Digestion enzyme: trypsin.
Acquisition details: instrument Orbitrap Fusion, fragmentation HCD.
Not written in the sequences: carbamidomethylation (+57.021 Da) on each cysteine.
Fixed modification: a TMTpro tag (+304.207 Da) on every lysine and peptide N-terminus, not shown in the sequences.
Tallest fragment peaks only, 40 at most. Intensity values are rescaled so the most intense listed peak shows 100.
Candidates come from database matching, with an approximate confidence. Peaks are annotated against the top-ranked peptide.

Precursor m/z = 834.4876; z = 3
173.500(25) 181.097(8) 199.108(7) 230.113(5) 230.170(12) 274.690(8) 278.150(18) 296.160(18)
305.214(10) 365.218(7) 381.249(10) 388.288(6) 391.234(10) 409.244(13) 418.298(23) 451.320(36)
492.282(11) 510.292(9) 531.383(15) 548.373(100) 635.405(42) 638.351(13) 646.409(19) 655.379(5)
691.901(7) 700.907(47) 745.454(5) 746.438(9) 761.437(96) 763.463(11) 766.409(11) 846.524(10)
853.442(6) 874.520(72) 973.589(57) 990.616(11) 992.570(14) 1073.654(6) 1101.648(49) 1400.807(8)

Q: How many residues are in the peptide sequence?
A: It has 17 residues.

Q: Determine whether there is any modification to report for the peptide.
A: None.

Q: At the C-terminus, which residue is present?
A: Residue: lysine (K).

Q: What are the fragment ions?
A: 181.097 is internal-PT-H2O, 199.108 is internal-PT, 230.113 is internal-TQ, 274.690 is y2(2+), 278.150 is internal-PPT-H2O, 296.160 is internal-PPT, 305.214 is cleaved tag, 409.244 is internal-PPTI, 418.298 is b1, 451.320 is y1, 510.292 is internal-PPTIT, 531.383 is b2, 548.373 is y2, 635.405 is y3, 638.351 is internal-PPTITQ, 646.409 is b3, 691.901 is y10-H2O(2+), 700.907 is y10(2+), 745.454 is y4-H2O, 746.438 is y4-NH3, 761.437 is b4, 763.463 is y4, 846.524 is a5, 874.520 is b5, 973.589 is b6, 992.570 is y6, 1073.654 is a7, 1101.648 is b7, 1400.807 is y10

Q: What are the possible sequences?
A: LLDDLVQPPTITQQSPK
Probability: 99%

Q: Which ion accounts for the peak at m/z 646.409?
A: Identity of m/z 646.409: b3 - the first 3 residues (LLD), charge 1+.

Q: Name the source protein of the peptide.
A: Neuronal cell adhesion molecule (Nrcam, P97686), residues 38 to 54 (shared; other genes: 3).